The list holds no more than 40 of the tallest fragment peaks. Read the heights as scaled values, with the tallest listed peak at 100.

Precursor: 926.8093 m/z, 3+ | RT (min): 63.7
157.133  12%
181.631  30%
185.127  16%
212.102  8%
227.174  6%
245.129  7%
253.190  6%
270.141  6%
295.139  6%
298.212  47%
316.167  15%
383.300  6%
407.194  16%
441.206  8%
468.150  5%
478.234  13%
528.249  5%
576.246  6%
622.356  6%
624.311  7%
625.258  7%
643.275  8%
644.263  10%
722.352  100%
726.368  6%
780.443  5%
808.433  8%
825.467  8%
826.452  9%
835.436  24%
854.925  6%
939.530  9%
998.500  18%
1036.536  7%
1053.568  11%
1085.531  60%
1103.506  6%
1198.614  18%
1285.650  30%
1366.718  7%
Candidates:
1. ALLIGNGWIDPNTQSLSYLPFAMEK | confident
Modified residues: none
Share of listed intensity explained: 76%
Bond coverage: 12 of 24
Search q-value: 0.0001
Precursor neutral mass: 2777.406 Da
Residues whose order the peaks leave open: A1-L2, I4-W8, I9-D10, P11-Q14, P20-F21, M23-K25
Peaks accounted for:
407.19,y3
478.23,y4
722.35,y6
835.44,y7
998.50,y8
1085.53,y9
1198.61,y10
1285.65,y11
185.13,b2
298.21,b3
825.47,b8
1053.57,b10
622.36,b7-NH3
808.43,b8-NH3
1036.54,b10-NH3
157.13,a2
212.10,int(PN)
227.17,int(LL)
245.13,int(PF)
316.17,int(PFA)
441.21,int(PNTQ)
576.25,int(PFAME)

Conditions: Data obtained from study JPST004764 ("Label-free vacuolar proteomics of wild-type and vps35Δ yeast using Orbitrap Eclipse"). Taxonomy: Saccharomyces cerevisiae. The sample: strain: BY4741; material: isolated vacuoles; genotype: vps35 deletion; time: stationary phase. Proteins were proteolysed with trypsin. Precursors were fragmented using HCD; instrument: Orbitrap Eclipse.